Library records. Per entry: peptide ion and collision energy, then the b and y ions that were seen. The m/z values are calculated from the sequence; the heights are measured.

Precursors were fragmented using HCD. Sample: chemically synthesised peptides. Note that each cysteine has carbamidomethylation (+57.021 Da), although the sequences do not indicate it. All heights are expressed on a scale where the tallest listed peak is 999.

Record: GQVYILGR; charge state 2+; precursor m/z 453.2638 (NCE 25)
175.1190 10 y1
186.0873 869 b2
232.1404 110 y2
285.1557 240 b3
311.1896 20 y5 2+
345.2245 200 y3
360.7238 40 y6 2+
448.2191 30 b4
458.3085 330 y4
561.3031 20 b5
621.3719 999 y5
720.4403 799 y6

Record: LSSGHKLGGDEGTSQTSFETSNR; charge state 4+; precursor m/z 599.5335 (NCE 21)
201.1234 48 b2
239.1244 48 y4 2+
289.1619 48 y2
303.6457 48 y5 2+
376.1939 214 y3
377.1799 333 y6 2+
420.6960 95 y7 2+
471.2198 119 y8 2+
477.2416 856 y4
485.5672 119 b15 3+
519.2498 262 b16 3+
548.2604 48 b17 3+
597.2832 48 b18 3+
606.2842 999 y5
620.3018 166 b13 2+
640.2974 71 b19 3+
663.8179 238 b14 2+
673.9800 71 b20 3+
727.8472 595 b15 2+
732.3369 24 y21 3+
753.3526 928 y6
778.3710 452 b16 2+
821.8870 619 b17 2+
840.3846 309 y7
895.4212 190 b18 2+
941.4323 143 y8
959.9425 71 b19 2+

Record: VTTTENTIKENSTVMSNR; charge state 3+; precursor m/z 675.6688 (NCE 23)
201.1234 291 b2
376.1939 62 y3
507.2344 312 y4
532.2613 21 b5
559.2904 42 b10 2+
583.2852 125 y10 2+
606.3028 187 y5
616.3119 42 b11 2+
639.8271 62 y11 2+
659.8279 83 b12 2+
690.3510 62 y12 2+
707.3505 125 y6
710.3517 42 b13 2+
747.3725 229 y13 2+
759.8859 42 b14 2+
794.3825 62 y7
811.8938 208 y14 2+
860.4360 21 b8
862.4176 229 y15 2+
908.4254 21 y8
912.9415 999 y16 2+
963.4653 250 y17 2+
1037.4680 21 y9

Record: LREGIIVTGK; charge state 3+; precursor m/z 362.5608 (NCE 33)
147.1128 450 y1
204.1343 699 y2
228.6319 20 b4 2+
270.1924 100 b2
305.1819 919 y3
399.2350 80 b3
404.2504 599 y4
456.2565 779 b4
517.3344 140 y5
569.3406 999 b5
682.4246 200 b6

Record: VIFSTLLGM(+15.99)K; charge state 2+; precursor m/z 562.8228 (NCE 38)
147.1128 118 y1
213.1598 999 b2
294.1482 237 y2
351.1697 762 y3
360.2282 39 b3
464.2537 486 y4
577.3378 210 y5
678.3855 210 y6
765.4175 394 y7
912.4859 513 y8
1025.5699 26 y9

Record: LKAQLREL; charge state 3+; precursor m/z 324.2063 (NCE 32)
132.1019 240 y1
242.1863 80 b2
417.2456 539 y3
429.2638 210 y7 2+
530.3297 440 y4
658.3882 410 y5
729.4254 999 y6

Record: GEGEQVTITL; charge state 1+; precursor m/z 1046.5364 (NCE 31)
187.0713 999 b2
233.1496 200 y2
244.0928 480 b3
373.1354 519 b4
501.1940 529 b5
600.2624 709 b6
701.3101 460 b7
814.3941 400 b8

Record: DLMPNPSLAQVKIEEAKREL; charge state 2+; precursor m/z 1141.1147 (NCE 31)
229.1183 206 b2
360.1588 48 b3
417.2456 48 y3
457.2115 16 b4
545.3406 32 y4
616.3777 79 y5
745.4203 79 y6
855.9911 444 y15 2+
868.4233 16 b8
874.4629 111 y7
913.0125 32 y16 2+
961.5389 999 y17 2+
987.5469 95 y8
1027.0592 127 y18 2+
1075.5674 32 b19 2+
1083.6012 143 y19 2+
1115.6418 143 y9
1214.7103 63 y10
1342.7689 63 y11
1413.8060 63 y12

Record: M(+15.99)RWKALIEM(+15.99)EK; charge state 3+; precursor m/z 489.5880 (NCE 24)
147.1128 50 y1
309.6627 30 b4 2+
345.1812 80 b5 2+
389.7044 30 y6 2+
401.7233 110 b6 2+
423.1908 20 y3
425.2230 20 y7 2+
458.2653 30 b7 2+
489.2704 999 y8 2+
522.7866 10 b8 2+
552.2334 70 y4
618.3181 70 b4
660.8256 30 b10 2+
665.3174 140 y5
689.3552 30 b5
778.4015 100 y6
849.4387 50 y7

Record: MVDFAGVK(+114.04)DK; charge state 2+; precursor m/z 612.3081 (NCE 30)
147.1128 100 y1
231.1162 320 b2
262.1397 180 y2
346.1431 360 b3
439.7402 30 y7 2+
493.2115 40 b4
497.2536 20 y8 2+
504.2776 340 y3
546.7878 20 y9 2+
564.2487 20 b5
603.3461 100 y4
621.2701 20 b6
660.3675 559 y5
731.4046 480 y6
878.4730 320 y7
962.4764 70 b8
993.5000 999 y8
1077.5033 60 b9
1092.5684 110 y9